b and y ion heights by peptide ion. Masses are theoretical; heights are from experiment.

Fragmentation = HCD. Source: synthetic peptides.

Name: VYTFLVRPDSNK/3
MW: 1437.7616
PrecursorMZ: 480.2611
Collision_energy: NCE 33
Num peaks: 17
147.113 337 y1
261.156 137 y2
263.139 290 b2
348.188 311 y3
358.688 23 y6(2+)
364.187 45 b3
408.222 104 y7(2+)
464.764 279 y8(2+)
538.298 480 y9(2+)
560.267 158 y5
588.822 999 y10(2+)
670.354 313 y11(2+)
716.369 151 y6
815.437 308 y7
928.521 361 y8
1075.589 148 y9
1176.637 37 y10

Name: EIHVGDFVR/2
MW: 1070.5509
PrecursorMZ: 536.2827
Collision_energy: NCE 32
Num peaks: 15
175.119 99 y1
243.134 16 b2
274.187 12 y2
380.193 349 b3
415.219 999 y7(2+)
421.256 196 y3
471.761 61 y8(2+)
479.261 49 b4
536.283 237 y4
593.304 795 y5
651.310 12 b6
692.373 623 y6
798.378 13 b7
829.432 219 y7
897.446 5 b8

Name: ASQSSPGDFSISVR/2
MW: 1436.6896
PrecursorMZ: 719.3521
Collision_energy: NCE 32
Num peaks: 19
159.076 28 b2
175.119 55 y1
274.187 12 y2
287.135 35 b3
361.219 79 y3
374.167 42 b4
461.199 17 b5
474.303 22 y4
489.256 103 y9(2+)
532.772 29 y10(2+)
561.336 65 y5
640.318 3 y12(2+)
708.404 178 y6
823.431 35 y7
880.452 92 y8
977.505 999 y9
1064.537 227 y10
1151.569 258 y11
1279.628 10 y12

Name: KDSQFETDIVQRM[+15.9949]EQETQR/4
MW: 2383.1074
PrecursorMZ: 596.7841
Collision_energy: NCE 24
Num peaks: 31
175.119 52 y1
244.129 18 b2
303.178 19 y2
331.161 15 b3
368.169 81 b6(2+)
395.688 28 y6(2+)
404.225 72 y3
407.860 13 y9(3+)
418.693 59 b7(2+)
440.882 76 y10(3+)
459.220 154 b4
476.206 89 b8(2+)
478.577 32 y11(3+)
532.748 34 b9(2+)
533.268 116 y4
547.256 128 y8(2+)
550.602 46 y13(3+)
582.283 19 b10(2+)
606.288 203 b5
611.286 701 y9(2+)
660.820 999 y10(2+)
661.326 640 y5
717.362 314 y11(2+)
735.331 149 b6
737.339 38 b18(3+)
774.875 330 y12(2+)
825.399 400 y13(2+)
836.378 27 b7
889.921 62 y14(2+)
951.405 277 b8
1064.490 111 b9

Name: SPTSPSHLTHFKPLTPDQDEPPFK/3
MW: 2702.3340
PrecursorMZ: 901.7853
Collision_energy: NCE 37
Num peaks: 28
147.113 71 y1
185.092 223 b2
286.140 69 b3
294.181 86 y2
373.172 60 b4
391.234 234 y3
488.287 999 y4
523.257 34 b10(2+)
536.751 21 y9(2+)
587.275 36 y10(2+)
617.329 125 y5
660.838 17 b12(2+)
694.315 21 b7
732.356 41 y6
807.400 67 b8
816.431 27 b15(2+)
860.415 79 y7
908.447 82 b9
922.471 18 b17(2+)
975.442 28 y8
1045.506 68 b10
1072.495 201 y9
1173.542 71 y10
1192.575 51 b11
1209.608 20 y21(2+)
1286.626 23 y11
1320.670 45 b12
1383.679 146 y12

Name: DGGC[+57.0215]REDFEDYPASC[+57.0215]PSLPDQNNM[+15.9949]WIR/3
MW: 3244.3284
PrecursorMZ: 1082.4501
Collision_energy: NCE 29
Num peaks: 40
175.119 122 y1
288.203 53 y2
474.282 60 y3
489.235 16 y7(2+)
533.698 19 b9(2+)
546.209 22 b5
591.212 97 b10(2+)
595.275 407 y9(2+)
621.318 25 y4
651.817 104 y10(2+)
672.743 70 b11(2+)
675.252 46 b6
695.333 49 y11(2+)
721.270 71 b12(2+)
735.361 51 y5
743.859 304 y12(2+)
756.788 56 b13(2+)
790.278 92 b7
800.304 29 b14(2+)
823.874 75 y13(2+)
849.404 68 y6
880.320 31 b15(2+)
937.347 64 b8
951.435 143 y16(2+)
972.362 12 b17(2+)
977.462 123 y7
1032.967 18 y17(2+)
1066.389 128 b9
1092.489 45 y8
1181.416 501 b10
1189.542 999 y9
1302.626 56 y10
1344.480 709 b11
1389.658 44 y11
1486.711 325 y12
1512.570 115 b13
1599.602 89 b14
1646.741 31 y13
1733.773 21 y14
1759.632 77 b15

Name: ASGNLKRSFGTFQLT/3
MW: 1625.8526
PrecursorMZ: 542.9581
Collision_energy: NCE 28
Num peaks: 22
120.066 507 y1
159.076 68 b2
233.150 184 y2
330.141 47 b4
443.225 50 b5
481.264 9 b9(2+)
508.277 8 y4
509.775 10 b10(2+)
560.299 168 b11(2+)
571.320 7 b6
633.833 395 b12(2+)
666.346 26 y6
697.862 999 b13(2+)
727.421 17 b7
734.899 18 y13(2+)
754.404 273 b14(2+)
778.415 9 y14(2+)
814.453 10 b8
961.521 16 b9
1018.543 9 b10
1119.591 7 b11
1266.659 10 b12

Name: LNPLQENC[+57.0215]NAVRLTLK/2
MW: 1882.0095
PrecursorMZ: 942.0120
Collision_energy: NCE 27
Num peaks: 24
147.113 29 y1
228.134 122 b2
260.197 90 y2
325.187 62 b3
361.245 41 y3
438.271 35 b4
474.329 18 y4
566.330 21 b5
630.430 53 y5
723.380 39 y12(2+)
729.498 27 y6
800.535 22 y7
812.417 42 b14(2+)
828.448 999 y14(2+)
868.959 19 b15(2+)
885.470 92 y15(2+)
914.578 31 y8
1074.609 48 y9
1188.652 100 y10
1317.694 115 y11
1409.695 23 b12
1445.753 97 y12
1623.827 30 b14
1655.890 52 y14

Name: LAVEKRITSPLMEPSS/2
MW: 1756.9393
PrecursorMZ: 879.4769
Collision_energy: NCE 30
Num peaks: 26
185.128 102 b2
193.082 202 y2
284.197 36 b3
290.135 999 y3
413.239 15 b4
419.177 79 y4
499.803 12 b9(2+)
548.330 25 b10(2+)
550.218 11 y5
604.872 90 b11(2+)
670.392 114 b12(2+)
673.361 18 y12(2+)
697.436 43 b6
734.913 313 b13(2+)
760.355 65 y7
783.440 79 b14(2+)
787.416 17 y14(2+)
810.520 26 b7
822.935 12 y15(2+)
826.956 30 b15(2+)
847.387 18 y8
911.567 70 b8
998.599 74 b9
1208.736 118 b11
1339.777 161 b12
1468.819 458 b13

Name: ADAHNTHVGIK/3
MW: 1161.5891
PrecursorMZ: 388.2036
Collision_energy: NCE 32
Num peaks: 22
147.113 999 y1
187.071 583 b2
260.197 241 y2
277.176 84 y5(2+)
317.218 819 y3
327.700 51 y6(2+)
374.162 322 b7(2+)
384.722 57 y7(2+)
395.167 68 b4
416.287 631 y4
423.696 35 b8(2+)
452.207 308 b9(2+)
453.251 636 y8(2+)
488.770 114 y9(2+)
546.283 191 y10(2+)
553.346 191 y5
610.258 134 b6
654.393 247 y6
747.317 174 b7
768.436 567 y7
903.407 40 b9
905.495 39 y8

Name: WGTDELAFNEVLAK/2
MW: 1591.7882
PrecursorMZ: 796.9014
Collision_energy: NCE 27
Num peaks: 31
147.113 165 y1
218.150 350 y2
244.108 288 b2
331.234 365 y3
345.156 223 b3
430.302 170 y4
446.250 6 y8(2+)
460.183 215 b4
502.792 6 y9(2+)
559.345 87 y5
567.314 8 y10(2+)
589.225 167 b5
624.827 3 y11(2+)
673.388 304 y6
675.351 47 y12(2+)
702.309 131 b6
703.862 7 y13(2+)
773.346 89 b7
820.456 665 y7
891.493 999 y8
920.415 33 b8
1004.578 479 y9
1034.458 8 b9
1133.620 197 y10
1163.500 29 b10
1248.647 193 y11
1262.569 36 b11
1349.695 127 y12
1375.653 22 b12
1406.716 202 y13
1446.690 14 b13

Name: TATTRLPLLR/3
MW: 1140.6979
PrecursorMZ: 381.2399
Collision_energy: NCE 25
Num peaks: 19
173.092 99 b2
175.119 35 y1
249.674 11 y4(2+)
266.148 6 b5(2+)
274.140 4 b3
288.203 13 y2
322.690 2 b6(2+)
371.216 1 b7(2+)
384.266 9 y6(2+)
401.287 15 y3
434.790 75 y7(2+)
484.300 1 b9(2+)
485.314 999 y8(2+)
498.340 58 y4
520.832 331 y9(2+)
531.289 9 b5
611.424 14 y5
644.373 3 b6
767.525 3 y6

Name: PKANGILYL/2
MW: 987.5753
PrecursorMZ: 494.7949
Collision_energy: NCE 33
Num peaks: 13
132.102 400 y1
226.155 194 b2
291.174 14 b6(2+)
295.165 768 y2
297.192 45 b3
408.249 15 y3
411.235 43 b4
429.248 11 b8(2+)
468.257 79 b5
581.341 623 b6
694.425 999 b7
857.488 212 b8
891.530 12 y8